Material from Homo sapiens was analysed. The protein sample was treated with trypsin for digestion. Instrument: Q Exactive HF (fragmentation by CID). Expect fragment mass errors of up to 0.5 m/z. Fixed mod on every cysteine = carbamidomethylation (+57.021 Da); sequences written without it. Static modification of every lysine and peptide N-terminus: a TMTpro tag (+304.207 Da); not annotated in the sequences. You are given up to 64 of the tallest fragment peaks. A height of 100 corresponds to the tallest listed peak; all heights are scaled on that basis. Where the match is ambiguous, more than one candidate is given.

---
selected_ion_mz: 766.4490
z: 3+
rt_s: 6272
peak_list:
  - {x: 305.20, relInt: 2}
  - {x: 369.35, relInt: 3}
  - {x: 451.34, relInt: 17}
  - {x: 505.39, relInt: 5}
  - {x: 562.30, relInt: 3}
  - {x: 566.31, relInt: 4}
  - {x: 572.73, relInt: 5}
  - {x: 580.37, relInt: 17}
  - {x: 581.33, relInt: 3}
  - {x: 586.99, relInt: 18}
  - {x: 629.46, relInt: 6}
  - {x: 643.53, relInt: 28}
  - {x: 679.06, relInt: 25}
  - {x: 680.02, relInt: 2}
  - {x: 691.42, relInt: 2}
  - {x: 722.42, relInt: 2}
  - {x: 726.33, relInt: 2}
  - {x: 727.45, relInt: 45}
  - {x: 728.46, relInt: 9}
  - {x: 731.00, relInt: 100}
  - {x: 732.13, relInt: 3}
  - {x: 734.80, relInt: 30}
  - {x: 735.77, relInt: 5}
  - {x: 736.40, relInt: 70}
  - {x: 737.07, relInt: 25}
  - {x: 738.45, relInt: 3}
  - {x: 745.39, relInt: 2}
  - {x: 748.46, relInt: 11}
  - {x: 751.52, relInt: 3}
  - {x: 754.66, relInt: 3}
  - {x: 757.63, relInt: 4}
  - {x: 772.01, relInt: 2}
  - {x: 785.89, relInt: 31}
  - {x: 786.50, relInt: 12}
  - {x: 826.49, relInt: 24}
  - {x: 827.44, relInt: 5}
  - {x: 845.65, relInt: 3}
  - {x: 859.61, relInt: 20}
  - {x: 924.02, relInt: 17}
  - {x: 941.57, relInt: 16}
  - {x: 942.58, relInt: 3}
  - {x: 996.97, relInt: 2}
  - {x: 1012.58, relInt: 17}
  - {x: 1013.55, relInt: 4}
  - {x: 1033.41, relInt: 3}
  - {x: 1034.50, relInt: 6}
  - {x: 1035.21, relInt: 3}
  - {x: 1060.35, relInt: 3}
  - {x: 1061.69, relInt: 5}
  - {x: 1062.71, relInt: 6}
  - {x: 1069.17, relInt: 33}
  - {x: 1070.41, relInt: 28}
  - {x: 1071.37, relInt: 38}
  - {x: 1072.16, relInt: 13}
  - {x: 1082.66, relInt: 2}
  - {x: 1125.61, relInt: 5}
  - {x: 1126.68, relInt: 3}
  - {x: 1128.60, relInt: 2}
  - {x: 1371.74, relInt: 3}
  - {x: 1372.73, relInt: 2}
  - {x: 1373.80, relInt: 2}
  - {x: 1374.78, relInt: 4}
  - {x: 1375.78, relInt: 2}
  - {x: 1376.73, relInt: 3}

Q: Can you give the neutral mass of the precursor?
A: By the relation M = (m/z − 1.00728) × 3, M is 2296.325 Da.

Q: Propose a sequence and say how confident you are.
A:
1) KGTNYLADVFEK | firm, 99%

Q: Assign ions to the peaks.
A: 369.35 = b1++ | 451.34 = y1 | 505.39 = b4++ | 562.30 = y2-H2O | 580.37 = y2 | 581.33 = y2 13C | 586.99 = b5++ | 643.53 = b6++ | 679.06 = b7++ | 727.45 = y3 | 728.46 = y3 13C | 736.40 = b8++ | 772.01 = y11-H2O++ | 785.89 = b9++ | 826.49 = y4 | 827.44 = y4 13C | 859.61 = b10++ | 924.02 = b11++ | 941.57 = y5 | 942.58 = y5 13C | 1012.58 = y6 | 1013.55 = y6 13C | 1125.61 = y7 | 1126.68 = y7 13C

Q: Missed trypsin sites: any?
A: 1: after K1.